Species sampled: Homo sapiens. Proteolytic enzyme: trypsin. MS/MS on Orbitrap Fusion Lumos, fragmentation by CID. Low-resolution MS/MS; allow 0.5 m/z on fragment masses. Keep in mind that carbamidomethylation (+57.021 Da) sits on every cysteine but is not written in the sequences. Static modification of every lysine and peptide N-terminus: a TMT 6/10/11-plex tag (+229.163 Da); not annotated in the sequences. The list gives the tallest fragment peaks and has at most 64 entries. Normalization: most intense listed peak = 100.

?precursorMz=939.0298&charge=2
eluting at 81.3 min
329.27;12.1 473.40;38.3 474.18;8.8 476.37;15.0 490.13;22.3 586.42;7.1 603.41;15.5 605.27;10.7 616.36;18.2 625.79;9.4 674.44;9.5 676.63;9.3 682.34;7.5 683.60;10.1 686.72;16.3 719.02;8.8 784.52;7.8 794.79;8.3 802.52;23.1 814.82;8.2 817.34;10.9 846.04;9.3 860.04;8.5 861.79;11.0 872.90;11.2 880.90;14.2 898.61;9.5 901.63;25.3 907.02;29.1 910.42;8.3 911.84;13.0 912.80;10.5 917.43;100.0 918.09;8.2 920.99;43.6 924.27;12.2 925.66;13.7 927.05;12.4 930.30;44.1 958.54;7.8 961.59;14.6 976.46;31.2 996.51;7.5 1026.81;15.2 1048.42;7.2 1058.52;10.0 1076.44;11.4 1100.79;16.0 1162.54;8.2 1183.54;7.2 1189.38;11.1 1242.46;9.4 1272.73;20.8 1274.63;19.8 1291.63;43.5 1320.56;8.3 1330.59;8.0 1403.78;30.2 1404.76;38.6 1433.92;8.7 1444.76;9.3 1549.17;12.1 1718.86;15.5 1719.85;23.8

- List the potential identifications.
  VFENQEVQAIGGK
Confidence: confident, 99%
Not ruled out: nothing close

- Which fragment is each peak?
  b1: 329.27
y3-NH3: 473.40
b2: 476.37
y4-NH3: 586.42
y4: 603.41
b3: 605.27
y5: 674.44
y6-H2O: 784.52
y6: 802.52
y7: 901.63
prec-H2O 2+: 930.30
b6-H2O: 958.54
b6: 976.46
b7-NH3: 1058.52
y10: 1272.73
b9: 1274.63
b11: 1444.76

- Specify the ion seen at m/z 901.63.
  It is y7 at m/z 901.63: the last 7 residues (VQAIGGK), charge 1+.